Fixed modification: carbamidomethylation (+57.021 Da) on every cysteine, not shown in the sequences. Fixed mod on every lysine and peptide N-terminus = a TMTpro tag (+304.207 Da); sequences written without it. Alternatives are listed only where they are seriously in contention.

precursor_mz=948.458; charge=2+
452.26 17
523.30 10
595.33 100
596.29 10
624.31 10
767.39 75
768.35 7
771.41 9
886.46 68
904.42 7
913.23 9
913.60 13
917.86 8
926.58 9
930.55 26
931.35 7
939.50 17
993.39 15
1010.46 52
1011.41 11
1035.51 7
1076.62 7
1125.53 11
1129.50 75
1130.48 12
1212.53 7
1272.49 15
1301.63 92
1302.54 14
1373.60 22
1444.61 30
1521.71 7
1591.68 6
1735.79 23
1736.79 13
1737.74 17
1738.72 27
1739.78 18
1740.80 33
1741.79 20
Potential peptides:
  FATFDQDGN(+0.98)GYISR - 99%
Chemical formula: C78[13C]7H123N19[15N]2O28; Calculated monoisotopic mass: 1894.9022 Da; Explained intensity: 72%; Protein: Putative calcium binding protein (KY5_3550c, A0A291QAI0); Measured neutral mass: 1894.901 Da
Identified fragments: 595.33 (y5), 767.39 (y7), 1010.46 (y9), 1125.53 (y10), 1272.49 (y11), 1373.60 (y12), 1444.61 (y13), 452.26 (b1), 523.30 (b2), 624.31 (b3), 771.41 (b4), 886.46 (b5), 1129.50 (b7), 1301.63 (b9), 1521.71 (b11), 993.39 (y9-NH3), 939.50 (precursor-H2O++), 768.35 (y7 iso1), 1011.41 (y9 iso1), 1130.48 (b7 iso1), 1302.54 (b9 iso1)

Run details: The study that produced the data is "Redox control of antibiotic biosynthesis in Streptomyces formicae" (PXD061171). Material from Streptomyces formicae was analysed. Sample conditions: material: whole-cell biomass; medium: SFM agar; time: 5 days growth. Digested with trypsin. Spectra from Orbitrap Eclipse, fragmentation method CID. Fragments were measured at unit resolution, so match them within 0.5 m/z.